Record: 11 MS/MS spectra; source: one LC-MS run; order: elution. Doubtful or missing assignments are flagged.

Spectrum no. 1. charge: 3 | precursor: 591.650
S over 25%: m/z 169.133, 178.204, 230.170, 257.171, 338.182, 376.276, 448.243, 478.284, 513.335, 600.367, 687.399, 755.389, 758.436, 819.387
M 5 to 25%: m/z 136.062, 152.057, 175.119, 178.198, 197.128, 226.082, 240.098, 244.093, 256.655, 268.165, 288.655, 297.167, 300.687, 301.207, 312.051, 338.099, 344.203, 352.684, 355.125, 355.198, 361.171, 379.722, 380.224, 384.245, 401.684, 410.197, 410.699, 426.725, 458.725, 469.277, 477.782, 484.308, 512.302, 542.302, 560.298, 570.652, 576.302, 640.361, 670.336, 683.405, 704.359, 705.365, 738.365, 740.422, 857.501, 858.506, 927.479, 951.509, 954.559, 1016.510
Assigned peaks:
m/z 169.133: int. PV-28
m/z 197.128: int. PV
m/z 230.170: whole tag
m/z 244.093: int. QD
m/z 257.171: y2^2+
m/z 268.165: int. PVA
m/z 300.687: y3^2+
m/z 301.207: b1
m/z 344.203: y4^2+
m/z 355.198: int. PVAS
m/z 376.276: y1
m/z 379.722: y5^2+
m/z 384.245: b2-64
m/z 448.243: b2
m/z 477.782: y7^2+
m/z 512.302: b3-64
m/z 513.335: y2
m/z 576.302: b3
m/z 600.367: y3
m/z 640.361: b4-64
m/z 687.399: y4
m/z 704.359: b4
m/z 740.422: y5-18
m/z 755.389: b5-64
m/z 758.436: y5
m/z 819.387: b5
m/z 857.501: y6
m/z 951.509: b7-64
m/z 954.559: y7
Proposed peptide: (tmt)-AM(ox)QQDPVASSHK(tmt)
Probability: 0.99
Molecular formula: C69[13C]8H127N19[15N]2O24S
Bonds covered: 11 of 11
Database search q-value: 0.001
Peptide ends: one end was not made by the enzyme
Stretches of unproven order: none

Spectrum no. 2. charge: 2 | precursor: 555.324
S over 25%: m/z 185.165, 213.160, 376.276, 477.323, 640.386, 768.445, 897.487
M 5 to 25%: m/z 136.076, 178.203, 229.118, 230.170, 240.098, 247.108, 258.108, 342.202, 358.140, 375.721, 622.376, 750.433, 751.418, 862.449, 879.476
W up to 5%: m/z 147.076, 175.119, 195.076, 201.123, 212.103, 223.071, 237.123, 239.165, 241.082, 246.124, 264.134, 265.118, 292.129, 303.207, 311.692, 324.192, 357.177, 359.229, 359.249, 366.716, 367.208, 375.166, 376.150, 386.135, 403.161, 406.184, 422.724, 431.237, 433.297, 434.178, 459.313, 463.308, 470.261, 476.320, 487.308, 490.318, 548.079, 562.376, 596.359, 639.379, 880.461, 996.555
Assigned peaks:
m/z 136.076: Imm-Y
m/z 185.165: a2
m/z 201.123: int. VE-28
m/z 213.160: b2
m/z 229.118: int. VE
m/z 230.170: whole tag
m/z 237.123: int. YT-28
m/z 240.098: int. EQ-18
m/z 247.108: int. YT-18
m/z 258.108: int. EQ
m/z 264.134: int. QY-28
m/z 265.118: int. YT
m/z 292.129: int. QY
m/z 324.192: b3-18
m/z 342.202: b3
m/z 357.177: int. VEQ
m/z 359.249: y1-17
m/z 375.721: y4-18^2+
m/z 376.276: y1
m/z 459.313: y2-18
m/z 470.261: b4
m/z 477.323: y2
m/z 622.376: y3-18
m/z 640.386: y3
m/z 750.433: y4-18
m/z 751.418: y4-17
m/z 768.445: y4
m/z 879.476: y5-18
m/z 880.461: y5-17
m/z 897.487: y5
m/z 996.555: y6
Proposed peptide: LVEQYTK(tmt)
Probability: 0.99
Molecular formula: C48[13C]4H85N10[15N]O15
Bonds covered: 6 of 6
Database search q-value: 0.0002
Stretches of unproven order: none

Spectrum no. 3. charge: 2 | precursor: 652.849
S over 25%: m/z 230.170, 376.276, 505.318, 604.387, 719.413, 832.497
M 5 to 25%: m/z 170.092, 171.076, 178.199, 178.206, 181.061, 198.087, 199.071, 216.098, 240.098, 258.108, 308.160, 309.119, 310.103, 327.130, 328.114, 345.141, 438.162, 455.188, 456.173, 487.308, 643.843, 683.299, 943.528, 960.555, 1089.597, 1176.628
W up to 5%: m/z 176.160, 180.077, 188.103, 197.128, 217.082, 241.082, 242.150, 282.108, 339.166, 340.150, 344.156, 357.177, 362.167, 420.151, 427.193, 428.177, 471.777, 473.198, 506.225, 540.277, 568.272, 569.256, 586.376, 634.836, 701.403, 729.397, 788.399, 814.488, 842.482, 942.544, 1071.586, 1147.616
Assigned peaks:
m/z 188.103: a2
m/z 198.087: b2-18
m/z 199.071: b2-17
m/z 216.098: b2
m/z 217.082: int. SE
m/z 230.170: whole tag
m/z 240.098: int. EQ-18
m/z 242.150: int. QL
m/z 258.108: int. EQ
m/z 327.130: b3-18
m/z 328.114: b3-17
m/z 345.141: b3
m/z 357.177: int. QLD
m/z 376.276: y1
m/z 455.188: b4-18
m/z 456.173: b4-17
m/z 471.777: y6-18^2+
m/z 473.198: b4
m/z 487.308: y2-18
m/z 505.318: y2
m/z 568.272: b5-18
m/z 569.256: b5-17
m/z 586.376: y3-18
m/z 604.387: y3
m/z 643.843: p-18^2+
m/z 683.299: b6-18
m/z 701.403: y4-18
m/z 719.413: y4
m/z 814.488: y5-18
m/z 832.497: y5
m/z 942.544: y6-18
m/z 943.528: y6-17
m/z 960.555: y6
m/z 1071.586: y7-18
m/z 1089.597: y7
m/z 1176.628: y8
Proposed peptide: QSEQLDVEK(tmt)
Probability: 0.99
Molecular formula: C52[13C]4H94N13[15N]O21
Bonds covered: 8 of 8
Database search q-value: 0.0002
Stretches of unproven order: none

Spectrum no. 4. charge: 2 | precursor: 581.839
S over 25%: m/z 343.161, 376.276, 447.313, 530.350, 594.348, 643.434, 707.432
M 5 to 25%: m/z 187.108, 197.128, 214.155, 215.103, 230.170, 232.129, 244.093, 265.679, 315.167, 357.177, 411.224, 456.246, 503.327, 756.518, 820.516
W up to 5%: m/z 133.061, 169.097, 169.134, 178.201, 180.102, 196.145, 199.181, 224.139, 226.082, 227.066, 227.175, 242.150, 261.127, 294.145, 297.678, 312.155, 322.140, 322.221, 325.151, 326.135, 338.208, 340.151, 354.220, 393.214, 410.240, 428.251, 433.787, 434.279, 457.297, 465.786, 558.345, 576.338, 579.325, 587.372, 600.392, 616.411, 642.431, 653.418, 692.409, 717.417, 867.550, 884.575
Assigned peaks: nothing assigned
Proposed peptide: unknown

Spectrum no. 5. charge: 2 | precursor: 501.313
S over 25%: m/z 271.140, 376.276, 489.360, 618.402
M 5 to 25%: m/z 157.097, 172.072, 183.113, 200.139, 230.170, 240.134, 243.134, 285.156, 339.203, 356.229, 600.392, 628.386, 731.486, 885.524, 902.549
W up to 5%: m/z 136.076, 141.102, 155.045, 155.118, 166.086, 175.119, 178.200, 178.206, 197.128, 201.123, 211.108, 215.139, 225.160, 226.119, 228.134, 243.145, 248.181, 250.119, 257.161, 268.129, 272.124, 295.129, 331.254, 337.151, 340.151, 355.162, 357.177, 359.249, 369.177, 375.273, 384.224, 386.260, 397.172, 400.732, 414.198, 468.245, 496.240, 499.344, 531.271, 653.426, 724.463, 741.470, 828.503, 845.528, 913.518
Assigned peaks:
m/z 157.097: b2
m/z 172.072: int. GN
m/z 200.139: int. NI-28
m/z 215.139: int. IE-28
m/z 228.134: int. NI
m/z 230.170: whole tag
m/z 243.134: int. IE
m/z 243.145: a3
m/z 271.140: b3
m/z 285.156: int. GNI
m/z 356.229: a4
m/z 357.177: int. NIE
m/z 359.249: y1-17
m/z 376.276: y1
m/z 384.224: b4
m/z 414.198: int. GNIE
m/z 489.360: y2
m/z 496.240: b5-17
m/z 600.392: y3-18
m/z 618.402: y3
m/z 731.486: y4
m/z 828.503: y5-17
m/z 845.528: y5
m/z 885.524: y6-17
m/z 902.549: y6
Proposed peptide: VGNIEIK(tmt)
Probability: 0.99
Molecular formula: C42[13C]4H81N10[15N]O13
Bonds covered: 6 of 6
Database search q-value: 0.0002
Stretches of unproven order: none

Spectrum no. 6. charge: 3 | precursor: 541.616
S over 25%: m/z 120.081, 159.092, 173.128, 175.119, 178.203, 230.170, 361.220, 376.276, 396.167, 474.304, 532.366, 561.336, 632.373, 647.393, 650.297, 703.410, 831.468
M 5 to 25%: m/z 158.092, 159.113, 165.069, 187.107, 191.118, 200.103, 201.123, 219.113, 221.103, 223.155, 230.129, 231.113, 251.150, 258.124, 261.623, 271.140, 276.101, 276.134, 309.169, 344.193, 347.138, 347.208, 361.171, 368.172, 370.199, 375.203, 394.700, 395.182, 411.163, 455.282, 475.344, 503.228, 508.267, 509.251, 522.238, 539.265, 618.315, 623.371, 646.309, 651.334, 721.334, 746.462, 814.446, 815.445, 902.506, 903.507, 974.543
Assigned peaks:
m/z 120.081: Imm-F
m/z 158.092: y1-17
m/z 159.113: int. SV-28
m/z 173.128: int. SI-28
m/z 175.119: y1
m/z 187.107: int. SV
m/z 191.118: a2
m/z 200.103: int. QA
m/z 201.123: int. SI
m/z 219.113: b2
m/z 258.124: b3-18
m/z 271.140: int. QAA
m/z 276.101: int. M(ox)Q
m/z 276.134: b3
m/z 344.193: y3-17
m/z 347.138: int. M(ox)QA
m/z 347.208: a4
m/z 361.220: y3
m/z 375.203: b4
m/z 474.304: y4
m/z 522.238: b5
m/z 561.336: y5
m/z 632.373: y6
m/z 650.297: b6
m/z 703.410: y7
m/z 721.334: b7
m/z 814.446: y8-17
m/z 831.468: y8
m/z 902.506: y9
m/z 903.507: y9 isotope
Proposed peptide: FAGVM(ox)QAAQAASISVR
Probability: 0.99
Molecular formula: C69H115N21O22S
Bonds covered: 13 of 15
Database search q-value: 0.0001
Stretches of unproven order: F1-A2, S14-V15

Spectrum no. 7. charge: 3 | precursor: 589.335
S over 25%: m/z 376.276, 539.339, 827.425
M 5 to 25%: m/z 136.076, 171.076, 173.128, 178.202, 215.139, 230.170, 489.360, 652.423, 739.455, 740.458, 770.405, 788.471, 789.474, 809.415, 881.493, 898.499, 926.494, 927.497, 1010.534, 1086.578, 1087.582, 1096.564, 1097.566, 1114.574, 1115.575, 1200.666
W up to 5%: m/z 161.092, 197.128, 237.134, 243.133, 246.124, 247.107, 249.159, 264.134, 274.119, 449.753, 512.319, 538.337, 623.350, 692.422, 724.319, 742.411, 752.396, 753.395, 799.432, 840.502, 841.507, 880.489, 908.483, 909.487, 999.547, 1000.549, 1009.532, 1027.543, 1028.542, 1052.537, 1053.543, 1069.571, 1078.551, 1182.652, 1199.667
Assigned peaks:
m/z 136.076: Imm-Y
m/z 215.139: a2
m/z 230.170: whole tag
m/z 243.133: b2
m/z 376.276: y1
m/z 512.319: b4
m/z 539.339: y2
m/z 623.350: b5-18
m/z 652.423: y3
m/z 739.455: y4
m/z 742.411: a6
m/z 752.396: b6-18
m/z 770.405: b6
m/z 799.432: a7
m/z 809.415: b7-18
m/z 827.425: b7
m/z 840.502: y5
m/z 898.499: a8
m/z 908.483: b8-18
m/z 909.487: b8-18 isotope
m/z 926.494: b8
m/z 999.547: a9
m/z 1000.549: a9 isotope
m/z 1009.532: b9-18
m/z 1027.543: b9
m/z 1086.578: a10
m/z 1096.564: b10-18
m/z 1114.574: b10
m/z 1115.575: b10 isotope
Proposed peptide: ELIREEGVTSLYK(tmt)
Probability: 0.99
Molecular formula: C76[13C]4H133N18[15N]O25
Bonds covered: 9 of 12
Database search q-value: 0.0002
Stretches of unproven order: E1-L2, I3-R4

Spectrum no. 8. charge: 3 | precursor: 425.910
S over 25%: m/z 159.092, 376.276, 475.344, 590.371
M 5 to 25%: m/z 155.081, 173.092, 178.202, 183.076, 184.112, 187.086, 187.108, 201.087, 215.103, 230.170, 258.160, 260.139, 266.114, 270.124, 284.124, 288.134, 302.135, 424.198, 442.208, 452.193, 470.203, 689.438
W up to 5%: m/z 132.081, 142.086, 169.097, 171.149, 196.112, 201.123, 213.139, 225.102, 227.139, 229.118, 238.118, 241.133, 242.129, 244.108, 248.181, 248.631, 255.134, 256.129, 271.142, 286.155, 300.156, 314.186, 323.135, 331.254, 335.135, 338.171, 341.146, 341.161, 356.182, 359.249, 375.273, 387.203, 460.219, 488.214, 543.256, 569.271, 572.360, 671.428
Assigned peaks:
m/z 159.092: Imm-W
m/z 173.092: a2
m/z 183.076: b2-18
m/z 187.108: int. VD-28
m/z 201.087: b2
m/z 215.103: int. VD
m/z 230.170: whole tag
m/z 258.160: int. WV-28
m/z 260.139: int. TW-28
m/z 270.124: int. TW-18
m/z 284.124: b3-18
m/z 286.155: int. WV
m/z 288.134: int. TW
m/z 302.135: b3
m/z 359.249: y1-17
m/z 376.276: y1
m/z 387.203: int. TWV
m/z 460.219: a4
m/z 470.203: b4-18
m/z 475.344: y2
m/z 488.214: b4
m/z 569.271: b5-18
m/z 572.360: y3-18
m/z 590.371: y3
m/z 671.428: y4-18
m/z 689.438: y4
Proposed peptide: EATWVVDVK(tmt)
Probability: 0.99
Molecular formula: C56[13C]4H95N12[15N]O17
Bonds covered: 7 of 8
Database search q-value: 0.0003
Stretches of unproven order: E1-A2

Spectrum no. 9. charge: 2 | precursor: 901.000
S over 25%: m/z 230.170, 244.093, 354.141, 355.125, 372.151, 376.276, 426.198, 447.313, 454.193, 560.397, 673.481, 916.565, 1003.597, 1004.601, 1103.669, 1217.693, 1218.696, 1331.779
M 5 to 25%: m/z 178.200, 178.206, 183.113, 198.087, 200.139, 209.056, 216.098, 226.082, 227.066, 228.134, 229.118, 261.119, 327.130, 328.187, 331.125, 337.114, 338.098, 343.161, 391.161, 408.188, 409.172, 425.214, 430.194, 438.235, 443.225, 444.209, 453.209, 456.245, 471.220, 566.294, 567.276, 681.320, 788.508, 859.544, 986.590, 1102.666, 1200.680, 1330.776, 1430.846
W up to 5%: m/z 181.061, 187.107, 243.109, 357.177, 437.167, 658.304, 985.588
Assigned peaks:
m/z 187.107: int. VS
m/z 200.139: int. QV-28
m/z 216.098: a2
m/z 226.082: b2-18
m/z 227.066: b2-17
m/z 228.134: int. QV
m/z 229.118: int. LD
m/z 230.170: whole tag
m/z 244.093: b2
m/z 328.187: int. VLD
m/z 331.125: int. SGAD
m/z 343.161: int. DQV
m/z 354.141: b3-18
m/z 355.125: b3-17
m/z 357.177: int. GADI
m/z 372.151: b3
m/z 376.276: y1
m/z 443.225: a4
m/z 447.313: y2
m/z 453.209: b4-18
m/z 454.193: b4-17
m/z 456.245: int. DQVL
m/z 471.220: b4
m/z 560.397: y3
m/z 566.294: b5-18
m/z 567.276: b5-17
m/z 673.481: y4
m/z 681.320: b6-18
m/z 788.508: y5
m/z 859.544: y6
m/z 916.565: y7
m/z 985.588: y8-18
m/z 1003.597: y8
m/z 1004.601: y8 isotope
m/z 1102.666: y9
m/z 1217.693: y10
m/z 1330.776: y11
Proposed peptide: QDQVLDVSGADILAK(tmt)
Probability: 0.99
Molecular formula: C75[13C]4H134N19[15N]O27
Bonds covered: 13 of 14
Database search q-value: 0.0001
Stretches of unproven order: Q1-D2

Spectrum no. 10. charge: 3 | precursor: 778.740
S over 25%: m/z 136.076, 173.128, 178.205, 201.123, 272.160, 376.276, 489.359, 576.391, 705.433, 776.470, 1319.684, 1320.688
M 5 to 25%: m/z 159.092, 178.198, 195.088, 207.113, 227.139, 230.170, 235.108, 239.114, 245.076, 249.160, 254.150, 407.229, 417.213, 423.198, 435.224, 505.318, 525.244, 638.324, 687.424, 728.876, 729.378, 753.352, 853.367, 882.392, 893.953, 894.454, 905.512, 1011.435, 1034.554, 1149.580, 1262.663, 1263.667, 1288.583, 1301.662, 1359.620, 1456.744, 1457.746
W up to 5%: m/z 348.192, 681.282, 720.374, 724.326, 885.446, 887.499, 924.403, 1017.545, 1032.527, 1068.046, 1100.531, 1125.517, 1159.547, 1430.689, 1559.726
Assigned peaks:
m/z 136.076: Imm-Y
m/z 173.128: a2
m/z 195.088: int. HG
m/z 201.123: b2
m/z 207.113: int. AY-28
m/z 230.170: whole tag
m/z 235.108: int. AY
m/z 239.114: int. TH
m/z 245.076: int. DE
m/z 254.150: b3-18
m/z 272.160: b3
m/z 348.192: int. LAY
m/z 376.276: y1
m/z 407.229: a4
m/z 417.213: b4-18
m/z 423.198: int. HGLD
m/z 435.224: b4
m/z 489.359: y2
m/z 576.391: y3
m/z 687.424: y4-18
m/z 705.433: y4
m/z 728.876: y11^2+
m/z 729.378: y11^2+ isotope
m/z 776.470: y5
m/z 885.446: y15-17^2+
m/z 887.499: y6-18
m/z 893.953: y15^2+
m/z 894.454: y15^2+ isotope
m/z 905.512: y6
m/z 1034.554: y7
m/z 1149.580: y8
m/z 1262.663: y9
m/z 1263.667: y9 isotope
m/z 1319.684: y10
m/z 1320.688: y10 isotope
m/z 1456.744: y11
m/z 1457.746: y11 isotope
Proposed peptide: SLAYLSAATHGLDEEAESLK(tmt)
Probability: 0.99
Molecular formula: C99[13C]4H165N24[15N]O36
Bonds covered: 15 of 19
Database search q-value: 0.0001
Stretches of unproven order: S1-L2, S6-T9

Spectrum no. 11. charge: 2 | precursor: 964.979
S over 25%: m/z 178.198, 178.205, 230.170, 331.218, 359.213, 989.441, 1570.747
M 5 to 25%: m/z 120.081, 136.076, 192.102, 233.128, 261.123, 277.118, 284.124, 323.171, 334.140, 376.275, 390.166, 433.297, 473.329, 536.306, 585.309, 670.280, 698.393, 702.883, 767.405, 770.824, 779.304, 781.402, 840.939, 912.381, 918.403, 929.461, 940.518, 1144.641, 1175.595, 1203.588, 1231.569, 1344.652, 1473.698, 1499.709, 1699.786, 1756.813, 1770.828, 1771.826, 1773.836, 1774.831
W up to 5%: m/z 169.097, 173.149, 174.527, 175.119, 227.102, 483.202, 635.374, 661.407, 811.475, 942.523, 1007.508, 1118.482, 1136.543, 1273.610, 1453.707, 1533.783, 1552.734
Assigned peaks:
m/z 120.081: Imm-F
m/z 136.076: Imm-Y
m/z 227.102: int. PE
m/z 230.170: whole tag
m/z 233.128: int. PY-28
m/z 261.123: int. PY
m/z 331.218: a1
m/z 359.213: b1
m/z 585.309: b3
m/z 698.393: b4
m/z 779.304: y6
m/z 811.475: b5
m/z 940.518: b6
m/z 989.441: y8
m/z 1118.482: y9
m/z 1231.569: y10
m/z 1344.652: y11
m/z 1473.698: y12
m/z 1552.734: y13-18
m/z 1570.747: y13
Proposed peptide: (tmt)-EPELLEPIPYEFMA with a sodium ion in place of a proton (+21.982 Da) (unlocalised)
Probability: 0.90

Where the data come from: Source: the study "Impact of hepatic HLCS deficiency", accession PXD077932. Sample organism: Mus musculus. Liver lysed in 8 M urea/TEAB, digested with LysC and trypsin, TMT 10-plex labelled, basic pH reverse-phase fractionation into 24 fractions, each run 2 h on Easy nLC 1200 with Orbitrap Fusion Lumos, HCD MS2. Experimental condition: run type: fraction series; material: liver; genotype: Hlcs floxed; time: 24 h fasted; tmt mix: eGFP-injected control and iCre-injected Hlcs liver knockout; fraction: 18. Proteolytic enzyme: trypsin. Peptides were fragmented with HCD and the spectra were recorded on Orbitrap Fusion Lumos.